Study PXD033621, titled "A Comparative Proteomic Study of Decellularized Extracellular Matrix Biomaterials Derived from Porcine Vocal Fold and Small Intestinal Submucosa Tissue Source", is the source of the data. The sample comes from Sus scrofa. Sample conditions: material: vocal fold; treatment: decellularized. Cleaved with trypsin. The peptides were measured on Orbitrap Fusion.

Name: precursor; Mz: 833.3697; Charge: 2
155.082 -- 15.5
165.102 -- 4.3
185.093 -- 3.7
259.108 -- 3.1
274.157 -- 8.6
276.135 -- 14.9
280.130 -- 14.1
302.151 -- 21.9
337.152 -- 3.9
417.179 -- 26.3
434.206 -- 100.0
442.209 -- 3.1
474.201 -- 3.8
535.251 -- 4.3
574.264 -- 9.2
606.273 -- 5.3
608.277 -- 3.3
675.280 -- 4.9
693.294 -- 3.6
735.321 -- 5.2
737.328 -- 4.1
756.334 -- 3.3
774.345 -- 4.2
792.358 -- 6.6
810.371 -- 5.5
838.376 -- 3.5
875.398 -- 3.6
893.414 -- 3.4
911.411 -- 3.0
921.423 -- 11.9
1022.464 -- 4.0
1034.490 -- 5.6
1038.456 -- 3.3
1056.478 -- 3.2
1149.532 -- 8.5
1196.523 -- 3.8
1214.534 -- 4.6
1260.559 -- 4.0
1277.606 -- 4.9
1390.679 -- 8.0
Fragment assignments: y2 +FN = 280.130 | y3 +G = 337.152 | y4 +P = 434.206 | y5 +T = 535.251 | b9 = 810.371 | b10 +T = 911.411 | y4-NH3 = 417.179 | y6-H2O = 574.264 | y7-H2O = 737.328 | y8-H2O = 838.376 | b2-H2O = 185.093 | b8-H2O = 693.294 | b9-H2O = 792.358 | b10-H2O = 893.414 | b11-H2O = 1056.478 | b13-H2O = 1214.534 | internal PG = 155.082 | internal PGF = 302.151
Candidate peptides:
* TTSGYSGGVTYGTPGFN: probable, 90%
Elemental formula: C73H104N18O27 | Monoisotopic mass: 1664.7318 Da | Mass error: -4.2 ppm | Bond coverage: 6 of 16 | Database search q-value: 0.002 | Cleavage: one end was not made by the enzyme | Residues the ladder does not order: T1-V9, Y11-G12, F16-N17